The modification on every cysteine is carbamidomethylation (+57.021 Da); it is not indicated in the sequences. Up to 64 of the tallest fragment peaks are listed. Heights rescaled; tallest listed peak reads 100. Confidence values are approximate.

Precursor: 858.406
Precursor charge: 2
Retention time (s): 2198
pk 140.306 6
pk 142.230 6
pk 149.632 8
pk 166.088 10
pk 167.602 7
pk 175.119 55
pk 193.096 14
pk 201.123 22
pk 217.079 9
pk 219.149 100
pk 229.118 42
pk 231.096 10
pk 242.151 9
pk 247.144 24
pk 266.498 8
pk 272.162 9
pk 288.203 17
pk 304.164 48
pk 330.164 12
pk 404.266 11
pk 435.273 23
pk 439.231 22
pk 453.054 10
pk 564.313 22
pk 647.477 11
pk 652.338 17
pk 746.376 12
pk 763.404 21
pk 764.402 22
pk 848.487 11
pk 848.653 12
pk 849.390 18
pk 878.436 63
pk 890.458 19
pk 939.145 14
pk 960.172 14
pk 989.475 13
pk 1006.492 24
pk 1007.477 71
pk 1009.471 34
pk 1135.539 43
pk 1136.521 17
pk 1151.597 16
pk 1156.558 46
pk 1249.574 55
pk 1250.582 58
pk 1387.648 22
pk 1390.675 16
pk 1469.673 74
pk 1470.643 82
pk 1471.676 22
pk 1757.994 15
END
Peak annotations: y1 +R = 175.119, y2 +L = 288.203, y3 +F = 435.273, y4 +E = 564.313, y6 +AQ = 763.404, y7 +D = 878.436, y8 +Q = 1006.492, y9 +Q[Deamidated] = 1135.539, y10 +N = 1249.574, y12 +GY = 1469.673, b2 +FV = 247.144, b3 +G = 304.164, y6-NH3 = 746.376, y8-NH3 = 989.475, a2 = 219.149, prec-H2O++ = 849.390, y10 isotope = 1250.582
Call: FVGYNQ[Deamidated]QDAQEFLR
Confidence: tentative
Could also be: FVGYNQQ[Deamidated]DAQEFLR - tentative
Too few site-determining ions to place the modification firmly.
Organism: Homo sapiens | Neutral mass: 1714.797 Da

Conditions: The specimen is from Homo sapiens. Cleavage enzyme: trypsin. The experiment used HCD for fragmentation.